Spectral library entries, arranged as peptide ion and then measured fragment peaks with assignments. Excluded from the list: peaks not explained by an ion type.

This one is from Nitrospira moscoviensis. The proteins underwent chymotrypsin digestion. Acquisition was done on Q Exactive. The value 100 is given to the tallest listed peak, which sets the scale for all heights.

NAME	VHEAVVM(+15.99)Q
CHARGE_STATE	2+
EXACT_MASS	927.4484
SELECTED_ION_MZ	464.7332
peak_mz, I(rel), Annotation
72.08, 100.0, V immonium
84.05, 40.7, E-H2O immonium
101.07, 26.7, Q immonium
102.06, 13.7, E immonium
104.05, 8.4, M immonium
110.07, 52.8, H immonium
130.05, 80.0, y1-NH3
147.08, 90.0, y1
209.14, 16.8, a2
230.11, 19.5, y2-CH4SO
237.13, 49.8, b2
277.09, 11.5, y2-NH3
294.11, 16.3, y2
366.18, 20.0, b3
437.21, 63.3, b4
536.28, 57.9, b5
635.35, 28.8, b6
Reliability: almost certain